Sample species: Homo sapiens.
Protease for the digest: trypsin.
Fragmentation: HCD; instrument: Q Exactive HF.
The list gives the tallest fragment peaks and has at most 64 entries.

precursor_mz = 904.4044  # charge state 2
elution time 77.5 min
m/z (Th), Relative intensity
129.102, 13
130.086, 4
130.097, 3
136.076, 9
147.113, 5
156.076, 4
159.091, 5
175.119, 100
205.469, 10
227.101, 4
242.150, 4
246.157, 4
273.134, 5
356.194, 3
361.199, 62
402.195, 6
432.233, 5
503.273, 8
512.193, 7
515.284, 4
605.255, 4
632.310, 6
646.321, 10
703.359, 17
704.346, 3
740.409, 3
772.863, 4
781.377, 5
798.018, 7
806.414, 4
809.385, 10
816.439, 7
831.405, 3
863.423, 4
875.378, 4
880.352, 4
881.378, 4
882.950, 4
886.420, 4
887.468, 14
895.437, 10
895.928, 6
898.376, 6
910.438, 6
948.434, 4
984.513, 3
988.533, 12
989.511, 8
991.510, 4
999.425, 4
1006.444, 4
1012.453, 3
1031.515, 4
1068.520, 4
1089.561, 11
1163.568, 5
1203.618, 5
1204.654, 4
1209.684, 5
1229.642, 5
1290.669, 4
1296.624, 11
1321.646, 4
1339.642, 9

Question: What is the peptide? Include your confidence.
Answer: KGTDIMYTGTLDC[+47.9847]WR, probability 90%

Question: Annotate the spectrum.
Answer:
| m/z | ion |
|---|---|
| 175.119 | y1 |
| 361.199 | y2 |
| 1296.624 | b12 |
| 646.321 | b6 |
| 809.385 | b7 |
| 136.076 | imm Y |
| 512.193 | y3 |
| 402.195 | b4 |
| 910.438 | b8 |
| 898.376 | y7 |
| 159.091 | imm W |
| 1163.568 | b11-H2O |
| 880.352 | y7-H2O |
| 515.284 | b5 |
| 999.425 | y8 |
| 1068.520 | b10 |

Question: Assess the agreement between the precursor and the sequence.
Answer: Calc. m/z 904.4031, error +1.4 ppm.

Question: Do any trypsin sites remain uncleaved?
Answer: 1, on the C-terminal side of K1.

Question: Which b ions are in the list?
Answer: b4, b5, b6, b7, b8, b10 and b12.